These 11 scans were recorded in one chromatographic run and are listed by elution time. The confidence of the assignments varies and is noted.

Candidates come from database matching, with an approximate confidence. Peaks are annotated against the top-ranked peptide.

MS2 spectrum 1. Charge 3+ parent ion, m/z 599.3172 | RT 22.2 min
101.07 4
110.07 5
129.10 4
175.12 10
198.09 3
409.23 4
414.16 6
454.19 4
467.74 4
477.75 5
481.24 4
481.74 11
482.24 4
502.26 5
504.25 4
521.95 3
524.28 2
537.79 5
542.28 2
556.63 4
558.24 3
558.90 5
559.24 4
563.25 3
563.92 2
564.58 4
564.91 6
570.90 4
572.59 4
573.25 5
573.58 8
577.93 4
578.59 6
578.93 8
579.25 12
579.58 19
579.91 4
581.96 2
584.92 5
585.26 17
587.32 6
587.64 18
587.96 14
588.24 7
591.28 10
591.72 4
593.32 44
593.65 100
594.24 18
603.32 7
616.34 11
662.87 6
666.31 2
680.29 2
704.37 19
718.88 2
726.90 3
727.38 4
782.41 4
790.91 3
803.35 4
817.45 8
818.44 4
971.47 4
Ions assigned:
- y_1 +R, 175.12
- y_5, 603.32
- y_6 +T, 704.37
- y_7 +L, 817.45
- y_7 2+, 409.23
- y_8 2+ +H, 477.75
- y_9 2+ +E, 542.28
- y_11 2+ +KL, 662.87
- y_12 2+ +Q, 726.90
- y_13 2+ +Q, 790.91
- y_14 3+ +S, 556.63
- y_13-NH3 2+, 782.41
- b_2-H2O, 198.09
- b_8-H2O 2+, 481.24
- b_8-NH3 2+, 481.74
- b_9-H2O 2+, 537.79
- a_1, 101.07
- prec-H2O 3+, 593.32
- prec-NH3 3+, 593.65
- immonium H, 110.07
Interpretation: QSQQKLEHLTGNKER, 0.99

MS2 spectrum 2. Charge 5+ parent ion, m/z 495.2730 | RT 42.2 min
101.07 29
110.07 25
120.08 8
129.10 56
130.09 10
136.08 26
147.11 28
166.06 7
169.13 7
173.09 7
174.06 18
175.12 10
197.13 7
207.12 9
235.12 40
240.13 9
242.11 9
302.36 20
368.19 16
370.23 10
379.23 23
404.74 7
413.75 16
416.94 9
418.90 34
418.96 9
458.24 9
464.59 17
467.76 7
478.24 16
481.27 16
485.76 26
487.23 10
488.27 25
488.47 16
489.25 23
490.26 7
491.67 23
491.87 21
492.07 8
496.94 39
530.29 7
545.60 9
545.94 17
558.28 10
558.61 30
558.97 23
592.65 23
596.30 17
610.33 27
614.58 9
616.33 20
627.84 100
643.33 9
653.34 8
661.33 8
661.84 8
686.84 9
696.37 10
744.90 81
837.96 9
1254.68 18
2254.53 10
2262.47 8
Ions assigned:
- y_1 +K, 147.11
- y_4 +NTQ, 490.26
- y_11, 1254.68
- y_11 2+, 627.84
- y_11 3+, 418.90
- y_12 2+ +H, 696.37
- y_12 3+, 464.59
- y_13 2+ +P, 744.90
- y_13 3+, 496.94
- y_15 2+ +SV, 837.96
- y_15 3+, 558.97
- y_16 3+ +T, 592.65
- y_17 3+ +A, 616.33
- y_1-H2O, 129.10
- y_1-NH3, 130.09
- b_2-NH3, 240.13
- b_2-H2O 2+, 120.08
- b_3-NH3, 368.19
- b_4-NH3, 481.27
- a_1, 101.07
- prec-H2O 5+, 491.67
- prec-NH3 5+, 491.87
- int VP-CO, 169.13
- int AT, 173.09
- int VP, 197.13
- int PH-CO, 207.12
- int PH, 235.12
- immonium H, 110.07
- prec-NH3 5+ 13C, 492.07
Interpretation: QKQLQATSVPHPVSRPLN[Deamidated]NTQK, 0.80

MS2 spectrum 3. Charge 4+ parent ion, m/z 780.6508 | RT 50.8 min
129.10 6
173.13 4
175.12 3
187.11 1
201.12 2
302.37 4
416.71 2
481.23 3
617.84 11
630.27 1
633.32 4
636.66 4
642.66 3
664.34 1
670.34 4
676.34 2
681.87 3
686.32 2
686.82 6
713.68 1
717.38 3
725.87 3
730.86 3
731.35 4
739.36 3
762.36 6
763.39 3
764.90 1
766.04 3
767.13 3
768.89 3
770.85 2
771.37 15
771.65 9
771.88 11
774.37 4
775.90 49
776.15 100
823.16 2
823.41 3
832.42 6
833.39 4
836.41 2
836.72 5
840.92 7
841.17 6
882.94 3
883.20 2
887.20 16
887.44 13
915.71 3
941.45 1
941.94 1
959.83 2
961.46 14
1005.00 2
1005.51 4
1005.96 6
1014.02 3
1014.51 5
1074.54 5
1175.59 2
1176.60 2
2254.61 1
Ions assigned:
- y_1 +R, 175.12
- y_6, 717.38
- y_7 +D, 832.42
- y_7 2+, 416.71
- y_8 +E, 961.46
- y_8 2+, 481.23
- y_9 +I, 1074.54
- y_10 +T, 1175.59
- y_13 2+ +SNT, 739.36
- y_17 2+, 941.45
- y_18 2+ +E, 1005.96
- y_19 3+ +K, 713.68
- y_23 3+, 836.41
- b_21 3+, 763.39
- y_13-NH3 2+, 730.86
- y_14-NH3 2+, 774.37
- b_19-H2O 2+, 1014.51
- prec-H2O 4+, 776.15
- y_13-NH3 2+ 13C, 731.35
- y_10 13C, 1176.60
Interpretation: [Carbamyl]-SLLKKPDGVKESTESSNTTIEDEDVKAR, 0.90

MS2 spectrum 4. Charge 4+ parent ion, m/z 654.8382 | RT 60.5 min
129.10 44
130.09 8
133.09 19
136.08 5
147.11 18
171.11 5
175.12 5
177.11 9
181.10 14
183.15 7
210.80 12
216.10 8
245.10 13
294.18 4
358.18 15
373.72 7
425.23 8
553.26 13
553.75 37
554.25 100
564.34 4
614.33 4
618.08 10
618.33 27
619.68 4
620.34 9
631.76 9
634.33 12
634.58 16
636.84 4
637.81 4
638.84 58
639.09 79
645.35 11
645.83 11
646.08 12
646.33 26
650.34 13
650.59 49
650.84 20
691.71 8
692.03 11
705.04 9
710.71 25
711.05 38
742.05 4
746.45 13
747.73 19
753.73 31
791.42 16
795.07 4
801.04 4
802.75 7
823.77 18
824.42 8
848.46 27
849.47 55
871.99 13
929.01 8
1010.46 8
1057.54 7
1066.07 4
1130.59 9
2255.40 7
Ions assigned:
- y_1 +K, 147.11
- y_7, 746.45
- y_7 2+, 373.72
- y_15 2+, 871.99
- y_16 2+ +N, 929.01
- y_16 3+, 619.68
- y_18 3+ +SE, 691.71
- y_19 3+ +G, 710.71
- y_20 3+ +E, 753.73
- y_21 3+ +I, 791.42
- y_22 3+ +P, 823.77
- y_22 4+, 618.08
- b_2 +M[Oxidation]P, 245.10
- b_3 +I, 358.18
- y_1-H2O, 129.10
- y_1-NH3, 130.09
- b_2-CH4SO, 181.10
- b_3-CH4SO, 294.18
- prec-CH4SO 4+, 638.84
- prec-H2O 4+, 650.34
- prec-NH3 4+, 650.59
- y_22 4+ 13C, 618.33
- prec-CH4SO 4+ 13C, 639.09
- prec-NH3 4+ 13C, 650.84
- y_19 3+ 13C, 711.05
Interpretation: M[Oxidation]PIEGSENPERPFLEKADKTALK, 0.90

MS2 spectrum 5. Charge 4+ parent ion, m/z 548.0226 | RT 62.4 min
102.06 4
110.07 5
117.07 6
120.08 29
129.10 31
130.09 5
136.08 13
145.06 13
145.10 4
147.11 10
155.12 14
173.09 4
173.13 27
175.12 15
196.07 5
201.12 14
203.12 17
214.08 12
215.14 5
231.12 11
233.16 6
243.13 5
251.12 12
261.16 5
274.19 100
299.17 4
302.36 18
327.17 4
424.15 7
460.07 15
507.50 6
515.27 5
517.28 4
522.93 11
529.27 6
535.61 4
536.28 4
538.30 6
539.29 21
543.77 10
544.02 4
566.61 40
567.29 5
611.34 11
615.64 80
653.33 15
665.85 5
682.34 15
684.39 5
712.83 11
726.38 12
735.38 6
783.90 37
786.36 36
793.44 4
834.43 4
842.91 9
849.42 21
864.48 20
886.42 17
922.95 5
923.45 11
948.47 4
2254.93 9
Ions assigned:
- y_1 +R, 175.12
- y_2 +V, 274.19
- y_4 +FD, 536.28
- y_10 2+, 611.34
- y_12 2+ +TE, 726.38
- y_13 2+ +D, 783.90
- y_13 3+, 522.93
- y_14 2+ +M, 849.42
- y_14 3+, 566.61
- y_15 2+ +F, 922.95
- y_15 3+, 615.64
- y_16 3+ +L, 653.33
- y_17 3+ +S, 682.34
- b_2 +GS, 145.06
- b_3-H2O, 214.08
- b_4-H2O, 327.17
- a_2, 117.07
- int SL-CO, 173.13
- int SL, 201.12
- int LF-CO, 233.16
- int LF, 261.16
- immonium E, 102.06
- immonium F, 120.08
Interpretation: GSSLFMDTEKSGKREFDVR, 0.99

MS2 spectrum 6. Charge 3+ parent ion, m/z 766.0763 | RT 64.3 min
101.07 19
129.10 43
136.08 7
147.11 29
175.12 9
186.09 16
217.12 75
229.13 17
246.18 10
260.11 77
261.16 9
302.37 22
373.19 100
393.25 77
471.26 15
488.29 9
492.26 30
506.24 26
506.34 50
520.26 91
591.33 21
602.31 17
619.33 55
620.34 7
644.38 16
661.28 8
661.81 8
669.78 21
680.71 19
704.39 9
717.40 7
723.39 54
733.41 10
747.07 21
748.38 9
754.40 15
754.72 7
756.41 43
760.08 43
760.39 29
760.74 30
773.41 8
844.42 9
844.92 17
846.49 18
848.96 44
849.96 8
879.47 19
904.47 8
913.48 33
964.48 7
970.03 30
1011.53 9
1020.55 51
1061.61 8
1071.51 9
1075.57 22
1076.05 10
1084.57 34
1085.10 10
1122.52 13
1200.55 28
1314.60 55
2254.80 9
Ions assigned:
- y_1 +K, 147.11
- y_6, 733.41
- y_7 +I, 846.49
- y_9 +SK, 1061.61
- y_14 2+, 848.96
- y_15 2+ +E, 913.48
- y_16 2+ +L, 970.03
- y_17 2+ +T, 1020.55
- y_18 3+ +A, 704.39
- y_19 2+ +G, 1084.57
- y_19 3+, 723.39
- y_20 3+ +A, 747.07
- b_3 +GAG, 186.09
- b_6 +ATL, 471.26
- b_11, 1122.52
- b_20 2+, 1075.57
- y_1-H2O, 129.10
- y_15-H2O 2+, 904.47
- y_17-H2O 2+, 1011.53
- y_19-NH3 2+, 1076.05
- b_15-H2O 2+, 773.41
- a_2, 101.07
- prec-H2O 3+, 760.08
- prec-NH3 3+, 760.39
Interpretation: GAGATLEHQQEISKIKSELEK, 0.99

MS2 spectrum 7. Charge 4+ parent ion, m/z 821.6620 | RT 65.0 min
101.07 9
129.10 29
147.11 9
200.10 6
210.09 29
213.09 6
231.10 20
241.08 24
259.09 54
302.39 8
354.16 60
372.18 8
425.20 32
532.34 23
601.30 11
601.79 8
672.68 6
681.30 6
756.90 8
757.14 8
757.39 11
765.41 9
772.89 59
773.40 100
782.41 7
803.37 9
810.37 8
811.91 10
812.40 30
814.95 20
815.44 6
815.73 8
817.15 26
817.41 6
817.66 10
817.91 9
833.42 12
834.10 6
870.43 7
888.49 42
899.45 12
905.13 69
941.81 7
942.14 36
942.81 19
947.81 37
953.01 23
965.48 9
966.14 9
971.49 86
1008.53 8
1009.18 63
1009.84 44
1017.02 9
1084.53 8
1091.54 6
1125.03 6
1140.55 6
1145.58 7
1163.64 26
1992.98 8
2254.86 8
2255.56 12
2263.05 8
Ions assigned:
- y_1 +K, 147.11
- y_5, 532.34
- y_13 2+, 765.41
- y_14 2+ +V, 814.95
- y_15 2+ +F, 888.49
- y_16 2+ +E, 953.01
- y_17 2+ +Q, 1017.02
- y_19 2+ +QE, 1145.58
- y_21 3+ +HA, 833.42
- y_23 3+ +SQ, 905.13
- y_24 3+ +Q, 947.81
- y_25 3+ +A, 971.49
- y_26 3+ +L, 1009.18
- y_26 4+, 757.14
- b_2 +EE, 259.09
- b_3 +L, 372.18
- y_1-H2O, 129.10
- y_13-NH3 2+, 756.90
- y_17-NH3 2+, 1008.53
- b_2-H2O, 241.08
- b_3-H2O, 354.16
- b_4-H2O, 425.20
- b_12-H2O 2+, 681.30
- b_19-H2O 2+, 1125.03
- a_2, 231.10
- prec-H2O 4+, 817.15
- prec-NH3 4+, 817.41
- int AQ, 200.10
- immonium Q, 101.07
- y_26 4+ 13C, 757.39
Interpretation: EELAQSQHAQEQEFVQKQQQELDGSLKK, 0.90

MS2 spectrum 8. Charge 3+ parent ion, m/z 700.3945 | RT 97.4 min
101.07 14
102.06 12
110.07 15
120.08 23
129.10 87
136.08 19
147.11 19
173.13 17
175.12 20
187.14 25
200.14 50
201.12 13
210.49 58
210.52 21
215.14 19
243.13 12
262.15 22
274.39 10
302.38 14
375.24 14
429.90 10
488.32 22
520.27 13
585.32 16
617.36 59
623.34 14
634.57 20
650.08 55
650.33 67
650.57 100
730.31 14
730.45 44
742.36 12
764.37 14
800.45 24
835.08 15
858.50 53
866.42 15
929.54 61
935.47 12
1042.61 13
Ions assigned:
- y_1 +R, 175.12
- y_2 +S, 262.15
- y_3 +I, 375.24
- y_4 +L, 488.32
- y_5 +E, 617.36
- y_6 +L, 730.45
- y_7 +Q, 858.50
- y_8 +A, 929.54
- b_10 2+, 585.32
- b_9-NH3 2+, 520.27
- immonium Q, 101.07
- immonium E, 102.06
- immonium F, 120.08
Interpretation: KPIFQANQELAQLELISR picked at isotope +1, 0.90

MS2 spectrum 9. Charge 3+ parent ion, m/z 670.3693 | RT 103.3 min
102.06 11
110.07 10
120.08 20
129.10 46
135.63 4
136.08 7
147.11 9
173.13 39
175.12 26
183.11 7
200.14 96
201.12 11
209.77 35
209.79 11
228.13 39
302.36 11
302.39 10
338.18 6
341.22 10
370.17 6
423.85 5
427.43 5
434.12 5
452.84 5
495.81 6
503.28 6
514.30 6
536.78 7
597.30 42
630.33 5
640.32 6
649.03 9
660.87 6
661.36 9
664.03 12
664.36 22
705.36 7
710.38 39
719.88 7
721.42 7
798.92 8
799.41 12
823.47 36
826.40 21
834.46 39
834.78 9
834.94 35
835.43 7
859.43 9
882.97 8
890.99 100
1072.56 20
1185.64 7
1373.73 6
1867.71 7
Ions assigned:
- y_1 +R, 175.12
- y_2 +Y, 338.18
- y_5 +GTT, 597.30
- y_6 +L, 710.38
- y_7 +L, 823.47
- y_13 2+, 798.92
- y_14 2+ +A, 834.46
- y_15 2+ +L, 890.99
- b_2 +NI, 228.13
- b_3 +L, 341.22
- b_9, 1072.56
- b_9 2+, 536.78
- b_10 +I, 1185.64
- a_2, 200.14
- prec-H2O 3+, 664.03
- prec-NH3 3+, 664.36
- immonium F, 120.08
- immonium Y, 136.08
Interpretation: NILAFRDQNILLGTTYR picked at isotope +1, 0.90

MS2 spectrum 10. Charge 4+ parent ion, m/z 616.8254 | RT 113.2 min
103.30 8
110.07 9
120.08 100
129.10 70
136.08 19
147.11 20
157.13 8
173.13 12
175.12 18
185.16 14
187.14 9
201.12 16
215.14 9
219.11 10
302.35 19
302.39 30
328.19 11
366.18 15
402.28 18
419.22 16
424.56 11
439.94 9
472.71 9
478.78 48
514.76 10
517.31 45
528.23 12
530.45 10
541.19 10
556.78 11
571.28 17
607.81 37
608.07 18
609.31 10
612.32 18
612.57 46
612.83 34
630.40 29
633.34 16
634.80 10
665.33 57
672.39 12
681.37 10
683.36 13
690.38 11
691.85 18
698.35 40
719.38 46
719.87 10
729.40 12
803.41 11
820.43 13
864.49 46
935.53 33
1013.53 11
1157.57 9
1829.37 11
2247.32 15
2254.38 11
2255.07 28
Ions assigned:
- y_1 +R, 175.12
- y_3 +KV, 402.28
- y_4 +D, 517.31
- y_5 +I, 630.40
- y_7 +SF, 864.49
- y_8 +A, 935.53
- y_12 2+, 719.87
- b_5, 698.35
- b_11 2+, 691.85
- prec-NH3 4+, 612.57
- immonium F, 120.08
Interpretation: [Acetyl]-EREQIKSLNNQFASFIDKVR, 0.90

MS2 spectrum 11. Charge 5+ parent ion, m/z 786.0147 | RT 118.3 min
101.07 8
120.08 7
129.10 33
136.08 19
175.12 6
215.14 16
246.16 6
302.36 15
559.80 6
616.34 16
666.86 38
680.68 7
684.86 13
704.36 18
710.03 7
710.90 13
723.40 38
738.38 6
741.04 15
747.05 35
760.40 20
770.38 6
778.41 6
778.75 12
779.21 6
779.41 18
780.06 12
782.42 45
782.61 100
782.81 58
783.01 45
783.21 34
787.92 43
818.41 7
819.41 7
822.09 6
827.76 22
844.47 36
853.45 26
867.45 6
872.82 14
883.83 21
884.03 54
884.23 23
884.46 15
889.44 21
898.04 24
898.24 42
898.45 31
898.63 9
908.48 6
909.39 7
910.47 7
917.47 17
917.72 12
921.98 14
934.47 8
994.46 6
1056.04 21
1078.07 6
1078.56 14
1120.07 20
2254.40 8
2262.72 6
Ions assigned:
- y_1 +R, 175.12
- y_2 +A, 246.16
- y_5 +EQL, 616.34
- y_7 +DS, 818.41
- y_8 +A, 889.44
- y_10 2+ +TK, 559.80
- y_12 2+ +TL, 666.86
- y_13 2+ +I, 723.40
- y_14 2+ +E, 787.92
- y_15 2+ +L, 844.47
- y_16 2+ +Q, 908.48
- y_23 3+, 853.45
- y_25 3+ +QD, 934.47
- b_11 2+, 684.86
- b_17 3+, 680.68
- b_18 2+ +A, 1056.04
- b_18 3+, 704.36
- b_19 2+ +Q, 1120.07
- b_19 3+, 747.05
- b_21 3+ +LE, 827.76
- y_14-NH3 2+, 779.41
- a_2, 215.14
- prec-H2O 5+, 782.42
- prec-NH3 5+, 782.61
- immonium Q, 101.07
- prec-NH3 5+ 13C, 782.81
- prec-NH3 5+ 13C2, 783.01
- prec-NH3 5+ 13C3, 783.21
- y_7 13C, 819.41
Interpretation: ELQQKKQELQDERDSLAAQLEITLTKADSEQLAR, 0.90

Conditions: Sample from Homo sapiens. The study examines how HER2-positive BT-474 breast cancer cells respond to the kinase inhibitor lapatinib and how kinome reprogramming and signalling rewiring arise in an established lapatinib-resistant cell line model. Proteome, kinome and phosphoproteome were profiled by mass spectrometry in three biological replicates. The sample: material: cultured breast cancer cells. The protein sample was treated with trypsin for digestion. Fragmentation | HCD.